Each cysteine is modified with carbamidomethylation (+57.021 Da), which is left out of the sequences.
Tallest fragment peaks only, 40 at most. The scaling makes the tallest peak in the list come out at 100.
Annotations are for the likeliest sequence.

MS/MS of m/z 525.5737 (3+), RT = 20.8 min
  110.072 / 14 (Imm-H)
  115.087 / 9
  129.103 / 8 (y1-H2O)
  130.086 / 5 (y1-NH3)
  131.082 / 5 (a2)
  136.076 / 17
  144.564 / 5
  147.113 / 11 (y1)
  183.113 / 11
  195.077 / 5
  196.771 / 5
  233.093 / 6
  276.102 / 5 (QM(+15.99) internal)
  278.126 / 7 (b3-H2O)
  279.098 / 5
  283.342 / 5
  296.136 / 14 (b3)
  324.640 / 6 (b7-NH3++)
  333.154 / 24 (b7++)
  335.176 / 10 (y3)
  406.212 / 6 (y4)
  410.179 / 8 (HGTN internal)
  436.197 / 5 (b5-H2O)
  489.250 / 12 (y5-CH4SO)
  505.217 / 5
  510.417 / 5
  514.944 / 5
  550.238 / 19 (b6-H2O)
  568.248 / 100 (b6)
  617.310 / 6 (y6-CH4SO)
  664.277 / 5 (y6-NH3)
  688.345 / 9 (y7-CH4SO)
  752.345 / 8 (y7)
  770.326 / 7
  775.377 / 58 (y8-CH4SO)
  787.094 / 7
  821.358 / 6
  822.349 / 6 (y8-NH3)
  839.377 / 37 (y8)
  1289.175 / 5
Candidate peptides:
1. SAHGTNPASAQM(+15.99)AGMK (secure)
Modified residues: oxidation on M12
Molecular formula: C62H103N21O23S2
Explained intensity: 78%
Bonds covered: 8 of 15
From protein: Glycine cleavage system P protein (gldc, A0A8C4I757)
Taxon: Dicentrarchus labrax
Measured neutral mass: 1573.699 Da
Residues the ladder does not order: S1-H3, G4-N6, A10-M12, G14-M15

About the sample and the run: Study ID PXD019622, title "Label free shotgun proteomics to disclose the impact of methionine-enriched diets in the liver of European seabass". The sample was sourced from Dicentrarchus labrax. Sample conditions: material: liver; time: 85 days of feeding. Digestion protease: trypsin. Mass spectrometer used: Q Exactive.